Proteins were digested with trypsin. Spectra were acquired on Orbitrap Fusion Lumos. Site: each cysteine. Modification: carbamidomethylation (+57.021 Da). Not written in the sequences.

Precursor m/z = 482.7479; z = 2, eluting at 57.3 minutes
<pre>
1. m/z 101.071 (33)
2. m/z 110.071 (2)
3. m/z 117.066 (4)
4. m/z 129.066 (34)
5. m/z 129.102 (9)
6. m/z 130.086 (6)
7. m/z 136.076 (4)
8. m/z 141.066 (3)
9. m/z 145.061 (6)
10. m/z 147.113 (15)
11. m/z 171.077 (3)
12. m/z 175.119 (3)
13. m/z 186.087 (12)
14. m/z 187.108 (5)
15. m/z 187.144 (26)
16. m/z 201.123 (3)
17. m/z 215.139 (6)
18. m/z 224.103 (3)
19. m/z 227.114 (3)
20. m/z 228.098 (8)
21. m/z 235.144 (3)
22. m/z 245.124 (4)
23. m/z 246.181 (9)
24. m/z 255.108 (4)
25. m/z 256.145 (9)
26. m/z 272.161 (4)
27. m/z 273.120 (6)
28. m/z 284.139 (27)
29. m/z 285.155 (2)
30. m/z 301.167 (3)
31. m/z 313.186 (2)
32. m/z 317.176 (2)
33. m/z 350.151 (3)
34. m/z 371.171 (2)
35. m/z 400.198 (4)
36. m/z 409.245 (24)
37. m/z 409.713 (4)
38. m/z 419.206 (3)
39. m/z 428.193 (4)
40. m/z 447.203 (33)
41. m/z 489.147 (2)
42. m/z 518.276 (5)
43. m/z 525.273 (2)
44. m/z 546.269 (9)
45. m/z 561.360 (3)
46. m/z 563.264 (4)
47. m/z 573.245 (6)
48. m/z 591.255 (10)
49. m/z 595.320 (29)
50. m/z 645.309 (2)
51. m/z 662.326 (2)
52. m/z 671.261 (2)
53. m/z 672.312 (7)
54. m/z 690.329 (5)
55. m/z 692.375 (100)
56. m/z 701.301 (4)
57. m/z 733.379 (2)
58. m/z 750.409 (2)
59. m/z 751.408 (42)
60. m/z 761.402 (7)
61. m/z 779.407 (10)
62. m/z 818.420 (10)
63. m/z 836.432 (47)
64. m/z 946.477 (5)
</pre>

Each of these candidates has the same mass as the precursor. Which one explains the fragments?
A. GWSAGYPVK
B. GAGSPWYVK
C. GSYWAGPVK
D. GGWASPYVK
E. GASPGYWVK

B, namely GAGSPWYVK.

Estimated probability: 99%
Fragment matches:
101.071  a(2)
117.066  internal GS-CO
129.066  b(2)
129.102  y(1)-H2O
130.086  y(1)-NH3
136.076  imm Y
145.061  internal GS
147.113  y(1)
186.087  b(3)
245.124  a(4)
246.181  y(2)
255.108  b(4)-H2O
256.145  internal PW-CO
273.120  b(4)
284.139  internal PW
350.151  internal WY
371.171  internal SPW
409.245  y(3)
409.713  y(7)-H2O++
428.193  internal GSPW
447.203  internal PWY
546.269  internal PWYV
595.320  y(4)
692.375  y(5)
701.301  b(7)-H2O
761.402  y(6)-H2O
779.407  y(6)
818.420  y(7)-H2O
836.432  y(7)